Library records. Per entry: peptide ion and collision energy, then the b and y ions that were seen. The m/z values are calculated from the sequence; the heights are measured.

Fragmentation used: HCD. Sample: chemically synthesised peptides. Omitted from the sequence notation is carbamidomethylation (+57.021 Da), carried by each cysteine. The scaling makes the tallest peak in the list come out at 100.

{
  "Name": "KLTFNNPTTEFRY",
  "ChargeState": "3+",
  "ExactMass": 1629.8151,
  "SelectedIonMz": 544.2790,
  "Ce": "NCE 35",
  "mzs": [182.081, 242.186, 338.182, 343.234, 358.174, 359.698, 457.224, 458.748, 485.251, 490.302, 604.345, 614.293, 715.341, 718.388, 816.389, 913.441, 916.489],
  "intensities": [10, 12, 9, 11, 3, 7, 27, 2, 60, 10, 14, 39, 100, 37, 29, 17, 1],
  "ann": ["y1", "b2", "y2", "b3", "y5^2", "b6^2", "y7^2", "b8^2", "y3", "b4", "b5", "y4", "y5", "b6", "y6", "y7", "b8"]
}

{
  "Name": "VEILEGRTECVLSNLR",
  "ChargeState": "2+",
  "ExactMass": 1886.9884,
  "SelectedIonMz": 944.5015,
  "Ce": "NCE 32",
  "mzs": [175.119, 229.118, 288.203, 342.202, 402.246, 455.286, 489.278, 594.290, 602.362, 643.824, 652.841, 701.430, 773.904, 797.452, 830.446, 861.461, 894.967, 990.504, 1027.542, 1091.551, 1187.573, 1286.641, 1399.725, 1486.757, 1600.800, 1713.884],
  "intensities": [66, 79, 11, 44, 8, 8, 13, 7, 16, 7, 92, 7, 7, 13, 100, 25, 7, 16, 21, 33, 11, 20, 20, 10, 11, 7],
  "ann": ["y1", "b2", "y2", "b3", "y3", "b4", "y4", "b10^2", "y5", "b11^2", "y11^2", "y6", "y13^2", "b7", "y14^2", "y7", "y15^2", "y8", "b9", "y9", "b10", "b11", "b12", "b13", "b14", "b15"]
}

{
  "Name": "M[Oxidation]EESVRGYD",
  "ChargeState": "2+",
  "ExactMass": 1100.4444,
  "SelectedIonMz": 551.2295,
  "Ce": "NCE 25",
  "mzs": [134.045, 277.085, 297.108, 354.130, 374.668, 403.179, 406.128, 484.711, 493.160, 510.231, 592.228, 609.299, 696.331, 748.329, 805.351, 825.374, 954.416, 968.414],
  "intensities": [13, 49, 3, 6, 2, 4, 28, 27, 6, 39, 2, 18, 80, 9, 8, 100, 25, 6],
  "ann": ["y1", "b2", "y2", "y3", "b6^2", "b7^2", "b3", "b8^2", "b4", "y4", "b5", "y5", "y6", "b6", "b7", "y7", "y8", "b8"]
}

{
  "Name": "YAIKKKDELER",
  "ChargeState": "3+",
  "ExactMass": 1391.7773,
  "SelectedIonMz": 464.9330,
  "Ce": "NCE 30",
  "mzs": [175.119, 235.108, 304.162, 348.192, 366.742, 395.209, 417.246, 424.255, 459.256, 488.777, 523.304, 546.288, 579.846, 609.840, 615.364, 661.315, 789.410, 917.505, 1045.600],
  "intensities": [10, 31, 6, 2, 8, 8, 13, 8, 50, 4, 69, 19, 100, 4, 96, 29, 25, 25, 2],
  "ann": ["y1", "b2", "y2", "b3", "b6^2", "y6^2", "y3", "b7^2", "y7^2", "b8^2", "y8^2", "y4", "y9^2", "b10^2", "y10^2", "y5", "y6", "y7", "y8"]
}

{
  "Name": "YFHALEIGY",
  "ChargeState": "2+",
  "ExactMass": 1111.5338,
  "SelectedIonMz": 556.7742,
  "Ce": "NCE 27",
  "mzs": [182.081, 239.103, 352.187, 381.184, 437.727, 448.198, 466.237, 481.229, 519.235, 632.319, 761.362, 802.409, 874.446, 931.467],
  "intensities": [71, 100, 11, 2, 2, 9, 4, 2, 13, 17, 66, 2, 53, 42],
  "ann": ["y1", "y2", "y3", "b6^2", "b7^2", "b3", "b8^2", "y4", "b4", "b5", "b6", "y7", "b7", "b8"]
}

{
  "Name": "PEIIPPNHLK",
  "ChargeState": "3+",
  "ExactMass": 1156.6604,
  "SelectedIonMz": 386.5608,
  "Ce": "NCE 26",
  "mzs": [147.113, 199.132, 227.103, 260.197, 304.679, 340.187, 353.206, 397.256, 409.748, 449.743, 453.271, 511.299, 550.324, 608.352, 705.404, 761.419, 818.488],
  "intensities": [10, 4, 52, 8, 4, 100, 71, 16, 2, 2, 62, 23, 11, 81, 70, 3, 5],
  "ann": ["y1", "y3^2", "b2", "y2", "y5^2", "b3", "y6^2", "y3", "y7^2", "b8^2", "b4", "y4", "b5", "y5", "y6", "b7", "y7"]
}